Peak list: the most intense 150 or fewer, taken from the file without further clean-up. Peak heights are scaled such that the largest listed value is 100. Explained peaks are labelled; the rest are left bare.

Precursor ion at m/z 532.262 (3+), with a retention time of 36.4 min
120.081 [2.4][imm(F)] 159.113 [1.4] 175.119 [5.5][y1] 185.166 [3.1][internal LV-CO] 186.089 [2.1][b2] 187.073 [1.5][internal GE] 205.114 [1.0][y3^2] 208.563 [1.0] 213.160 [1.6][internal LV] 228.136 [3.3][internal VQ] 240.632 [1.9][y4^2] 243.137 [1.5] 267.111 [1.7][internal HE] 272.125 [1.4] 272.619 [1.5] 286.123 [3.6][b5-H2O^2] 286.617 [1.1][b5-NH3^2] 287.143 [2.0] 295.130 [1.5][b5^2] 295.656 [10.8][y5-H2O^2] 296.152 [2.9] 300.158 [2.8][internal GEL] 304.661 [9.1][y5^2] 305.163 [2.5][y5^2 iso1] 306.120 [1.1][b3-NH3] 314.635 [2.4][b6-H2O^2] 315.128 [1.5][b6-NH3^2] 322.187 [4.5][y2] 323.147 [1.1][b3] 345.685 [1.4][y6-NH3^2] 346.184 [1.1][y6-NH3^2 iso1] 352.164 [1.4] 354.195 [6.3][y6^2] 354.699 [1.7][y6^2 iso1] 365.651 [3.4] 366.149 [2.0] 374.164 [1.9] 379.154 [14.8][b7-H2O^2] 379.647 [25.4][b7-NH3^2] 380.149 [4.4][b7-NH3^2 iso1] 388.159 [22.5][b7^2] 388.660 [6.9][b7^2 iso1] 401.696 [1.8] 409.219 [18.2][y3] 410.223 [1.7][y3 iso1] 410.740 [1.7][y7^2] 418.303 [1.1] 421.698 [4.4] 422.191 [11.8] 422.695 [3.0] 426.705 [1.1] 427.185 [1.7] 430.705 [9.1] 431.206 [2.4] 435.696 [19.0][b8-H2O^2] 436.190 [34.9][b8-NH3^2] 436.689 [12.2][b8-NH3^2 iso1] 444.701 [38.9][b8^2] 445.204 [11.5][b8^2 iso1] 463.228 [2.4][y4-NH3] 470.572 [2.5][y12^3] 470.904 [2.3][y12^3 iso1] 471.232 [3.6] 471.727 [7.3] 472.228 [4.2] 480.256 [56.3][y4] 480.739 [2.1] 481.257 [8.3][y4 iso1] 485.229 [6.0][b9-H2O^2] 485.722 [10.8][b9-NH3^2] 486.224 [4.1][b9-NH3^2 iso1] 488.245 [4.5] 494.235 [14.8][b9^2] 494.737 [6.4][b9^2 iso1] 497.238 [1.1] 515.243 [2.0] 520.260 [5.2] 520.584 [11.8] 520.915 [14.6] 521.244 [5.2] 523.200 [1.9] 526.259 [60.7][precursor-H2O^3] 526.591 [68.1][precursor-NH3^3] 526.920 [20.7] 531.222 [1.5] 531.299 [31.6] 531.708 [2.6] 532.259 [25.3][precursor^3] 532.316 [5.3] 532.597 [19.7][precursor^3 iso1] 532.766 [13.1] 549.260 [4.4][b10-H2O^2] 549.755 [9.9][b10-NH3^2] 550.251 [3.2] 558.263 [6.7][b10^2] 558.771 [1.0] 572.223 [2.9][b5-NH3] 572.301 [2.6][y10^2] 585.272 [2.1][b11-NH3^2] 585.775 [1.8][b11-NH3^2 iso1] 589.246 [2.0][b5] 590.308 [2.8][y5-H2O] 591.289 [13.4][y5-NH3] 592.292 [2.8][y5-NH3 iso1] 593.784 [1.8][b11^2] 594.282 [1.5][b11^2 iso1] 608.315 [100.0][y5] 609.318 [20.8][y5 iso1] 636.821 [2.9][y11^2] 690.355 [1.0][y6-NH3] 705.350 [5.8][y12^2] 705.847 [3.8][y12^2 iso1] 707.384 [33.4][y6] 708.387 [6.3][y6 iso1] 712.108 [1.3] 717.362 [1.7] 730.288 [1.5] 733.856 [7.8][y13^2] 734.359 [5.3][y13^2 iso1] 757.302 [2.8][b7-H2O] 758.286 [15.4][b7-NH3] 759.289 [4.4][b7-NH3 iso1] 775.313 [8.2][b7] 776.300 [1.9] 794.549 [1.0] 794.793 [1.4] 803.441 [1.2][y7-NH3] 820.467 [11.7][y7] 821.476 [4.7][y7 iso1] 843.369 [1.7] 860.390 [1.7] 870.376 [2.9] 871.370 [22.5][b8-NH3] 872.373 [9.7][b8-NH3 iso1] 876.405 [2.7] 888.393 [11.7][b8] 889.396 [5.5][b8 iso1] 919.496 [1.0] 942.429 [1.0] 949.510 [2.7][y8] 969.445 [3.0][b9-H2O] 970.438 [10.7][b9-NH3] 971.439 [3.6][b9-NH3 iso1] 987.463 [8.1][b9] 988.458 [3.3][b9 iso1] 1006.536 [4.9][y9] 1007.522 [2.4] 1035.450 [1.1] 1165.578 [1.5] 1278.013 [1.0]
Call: QGHEHGELVQASFR
Match confidence: 0.99
PTMs: none
Theoretical neutral mass: 1593.7648 Da
Matched intensity: 81%
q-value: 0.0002
From protein: Pre-mRNA-processing protein 45 (prp45, Q09882)
Taxon: Schizosaccharomyces pombe
Observed mass: 1593.764 Da
Stretches of unproven order: none

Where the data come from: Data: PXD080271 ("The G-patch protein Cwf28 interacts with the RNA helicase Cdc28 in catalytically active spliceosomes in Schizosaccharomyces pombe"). Material from Schizosaccharomyces pombe was analysed. Sample details: strain: h- cwf28-TAP::KanMX4; genotype: Cwf28 C-terminally TAP-tagged; material: tandem affinity purification eluate from cells; treatment: bait: Cwf28-TAP; medium: YE + 5S, 32 °C; extract: tandem affinity purification, tryptic digest. enzyme=trypsin. Acquisition: HCD on LTQ Orbitrap Elite.